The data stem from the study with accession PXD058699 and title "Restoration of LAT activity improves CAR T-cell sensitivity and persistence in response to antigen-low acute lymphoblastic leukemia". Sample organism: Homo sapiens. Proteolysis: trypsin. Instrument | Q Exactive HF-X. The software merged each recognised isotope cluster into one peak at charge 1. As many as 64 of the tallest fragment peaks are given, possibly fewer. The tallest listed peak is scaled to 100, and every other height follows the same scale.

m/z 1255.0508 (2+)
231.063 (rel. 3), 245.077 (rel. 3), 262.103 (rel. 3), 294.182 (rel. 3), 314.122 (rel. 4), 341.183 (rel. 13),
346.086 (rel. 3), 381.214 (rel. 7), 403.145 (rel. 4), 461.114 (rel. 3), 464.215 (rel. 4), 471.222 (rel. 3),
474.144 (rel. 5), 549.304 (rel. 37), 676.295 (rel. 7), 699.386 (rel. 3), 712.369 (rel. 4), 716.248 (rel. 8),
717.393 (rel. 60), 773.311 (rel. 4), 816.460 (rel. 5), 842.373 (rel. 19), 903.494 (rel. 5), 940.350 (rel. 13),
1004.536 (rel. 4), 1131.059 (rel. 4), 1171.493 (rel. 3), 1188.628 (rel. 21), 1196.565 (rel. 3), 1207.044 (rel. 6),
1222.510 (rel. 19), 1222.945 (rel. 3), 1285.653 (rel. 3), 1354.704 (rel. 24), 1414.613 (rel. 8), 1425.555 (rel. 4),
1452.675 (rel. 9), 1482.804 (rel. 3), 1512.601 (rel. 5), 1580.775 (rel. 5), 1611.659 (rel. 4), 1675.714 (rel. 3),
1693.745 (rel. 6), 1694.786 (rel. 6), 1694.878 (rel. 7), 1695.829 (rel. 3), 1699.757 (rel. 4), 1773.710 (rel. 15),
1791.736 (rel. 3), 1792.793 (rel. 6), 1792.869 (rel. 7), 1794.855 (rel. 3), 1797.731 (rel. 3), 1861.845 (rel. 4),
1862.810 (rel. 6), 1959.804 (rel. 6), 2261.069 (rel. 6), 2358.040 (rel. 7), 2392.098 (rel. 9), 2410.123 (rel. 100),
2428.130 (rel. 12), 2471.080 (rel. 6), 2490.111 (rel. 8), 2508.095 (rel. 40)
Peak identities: 464.215 -> y4, 676.295 -> y6 +PD, 940.350 -> y8 +PS[+79.9663], 1425.555 -> y13, 1512.601 -> y14 +S, 1611.659 -> y15 +V, 1797.731 -> y17 +GE, 471.222 -> b5, 712.369 -> b7 +QL, 842.373 -> y8-H3PO4, 1171.493 -> y11-H3PO4, 1414.613 -> y14-H3PO4, 1699.757 -> y17-H3PO4
Assignment: GEQGVQLGEVSGVEAEPS[+79.9663]PDGMEK, 90%
Modified residues: phosphorylation on S18; Molecular formula: C100H162N27O44PS; Calculated monoisotopic mass: 2508.0727 Da; Error: +5.7 ppm; Explained intensity: 13%; Protein: Centrosome-associated protein CEP250 (CEP250, Q9BV73); Species: Homo sapiens; Measured neutral mass: 2508.087 Da